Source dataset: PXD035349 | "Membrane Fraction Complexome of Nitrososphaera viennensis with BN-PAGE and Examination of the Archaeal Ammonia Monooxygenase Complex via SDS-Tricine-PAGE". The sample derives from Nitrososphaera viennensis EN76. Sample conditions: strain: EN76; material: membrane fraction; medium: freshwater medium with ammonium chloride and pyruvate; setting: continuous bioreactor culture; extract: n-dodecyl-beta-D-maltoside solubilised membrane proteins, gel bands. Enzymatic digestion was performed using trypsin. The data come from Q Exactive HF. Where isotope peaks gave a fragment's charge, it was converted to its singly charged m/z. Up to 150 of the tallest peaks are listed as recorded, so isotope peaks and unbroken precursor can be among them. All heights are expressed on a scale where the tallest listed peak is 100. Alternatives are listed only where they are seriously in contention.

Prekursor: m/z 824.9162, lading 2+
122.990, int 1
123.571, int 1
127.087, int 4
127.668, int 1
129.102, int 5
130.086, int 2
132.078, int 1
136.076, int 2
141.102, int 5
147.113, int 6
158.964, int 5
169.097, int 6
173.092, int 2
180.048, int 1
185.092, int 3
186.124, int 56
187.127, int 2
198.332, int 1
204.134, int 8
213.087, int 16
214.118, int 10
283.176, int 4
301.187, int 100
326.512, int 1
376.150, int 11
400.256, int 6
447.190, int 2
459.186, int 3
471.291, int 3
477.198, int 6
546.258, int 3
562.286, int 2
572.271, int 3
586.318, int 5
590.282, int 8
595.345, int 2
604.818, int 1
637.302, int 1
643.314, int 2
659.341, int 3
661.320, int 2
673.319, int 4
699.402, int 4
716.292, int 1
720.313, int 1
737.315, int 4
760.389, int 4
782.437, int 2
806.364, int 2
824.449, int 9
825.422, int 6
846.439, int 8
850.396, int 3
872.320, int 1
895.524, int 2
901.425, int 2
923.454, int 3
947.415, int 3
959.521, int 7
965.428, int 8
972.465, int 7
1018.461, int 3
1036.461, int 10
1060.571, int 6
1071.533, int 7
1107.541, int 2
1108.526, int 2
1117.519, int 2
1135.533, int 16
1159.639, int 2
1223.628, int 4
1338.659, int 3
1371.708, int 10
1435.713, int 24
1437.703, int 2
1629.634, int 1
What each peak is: y1 +K at 147.11; y2 +G at 204.13; y3 +P at 301.19; y4 +V at 400.26; y5 +A at 471.29; y6 +D at 586.32; y7 +L at 699.40; y8 +M(+15.99) at 846.44; y9 +L at 959.52; y10 +T at 1060.57; y11 +Y at 1223.63; y12 +D at 1338.66; y13 +P at 1435.71; b2 +NV at 214.12; y1-H2O at 129.10; y1-NH3 at 130.09; y8-CH4SO at 782.44; y9-CH4SO at 895.52; y11-CH4SO at 1159.64; y12-NH3++ at 661.32; y13-CH4SO at 1371.71; a2 at 186.12; a3 at 283.18; int. PD-CO at 185.09; int. PD at 213.09; int. PDY at 376.15; int. M(+15.99)LDA at 447.19; int. PDYT at 477.20; int. PDYTL at 590.28; int. PDYTLM(+15.99) at 737.32; imm(Y) at 136.08; a2 isotope at 187.13
Likeliest peptide: NVPDYTLM(+15.99)LDAVPGK, probability 99%
Modified residues: oxidation on M8 | Error: +0.0 ppm | Share of listed intensity explained: 69% | Cleavages seen: 13 of 14 | Order taken from the database: N1-V2